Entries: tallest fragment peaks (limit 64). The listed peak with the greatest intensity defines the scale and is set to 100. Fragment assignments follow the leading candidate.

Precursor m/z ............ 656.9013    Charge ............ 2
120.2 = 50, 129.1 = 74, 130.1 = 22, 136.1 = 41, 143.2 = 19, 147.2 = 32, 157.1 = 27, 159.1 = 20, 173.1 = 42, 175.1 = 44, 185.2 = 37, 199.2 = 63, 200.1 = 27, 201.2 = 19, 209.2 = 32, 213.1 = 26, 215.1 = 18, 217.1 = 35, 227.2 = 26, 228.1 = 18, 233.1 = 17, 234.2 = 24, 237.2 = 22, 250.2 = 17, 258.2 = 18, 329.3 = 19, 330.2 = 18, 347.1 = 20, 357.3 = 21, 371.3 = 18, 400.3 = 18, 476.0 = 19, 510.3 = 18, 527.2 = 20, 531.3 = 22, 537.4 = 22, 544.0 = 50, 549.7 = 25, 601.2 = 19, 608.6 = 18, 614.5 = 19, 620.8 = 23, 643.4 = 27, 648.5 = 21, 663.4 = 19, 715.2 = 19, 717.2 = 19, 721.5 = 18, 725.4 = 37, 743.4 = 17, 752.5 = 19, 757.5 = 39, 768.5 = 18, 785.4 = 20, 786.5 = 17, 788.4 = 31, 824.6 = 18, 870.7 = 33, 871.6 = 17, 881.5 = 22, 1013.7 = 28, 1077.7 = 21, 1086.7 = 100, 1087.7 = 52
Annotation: 175.1 (y1) | 643.4 (y5) | 757.5 (y6) | 870.7 (y7) | 1086.7 (y9) | 544.0 (y9 2+) | 227.2 (b2) | 157.1 (y1-H2O) | 400.3 (y3-NH3) | 209.2 (b2-H2O) | 199.2 (a2) | 871.6 (y7 iso1) | 1087.7 (y9 iso1)
Proposed peptides:
1) IISELNIINKR (confident, 98%)
Modifications: none | Molecular formula: C58H105N17O17 | Theoretical neutral mass: 1311.7874 Da | Mass error: +0.5 ppm | Explained intensity: 30% | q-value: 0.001 | Source protein: Acetylornithine/succinyldiaminopimelate aminotransferase (argD, P57600) | Protein positions: 318-328

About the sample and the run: Species sampled: Buchnera aphidicola str. APS (Acyrthosiphon pisum). Tests a procedure to isolate flagellum basal body complexes from the membrane of the aphid endosymbiont Buchnera aphidicola. Samples were taken at five successive purification steps (lysate, pH 10, first spin, third spin, final pellet) and analysed by proteomics to follow the enrichment of flagellum-related proteins. Sample details: strain: APS (symbiont of Acyrthosiphon pisum); material: Buchnera cells isolated from pea aphids; host: Acyrthosiphon pisum line LSR1, 4th instar. Digest: trypsin. Tandem mass spectra were obtained on Orbitrap Fusion. Low-resolution MS/MS; allow 0.5 m/z on fragment masses.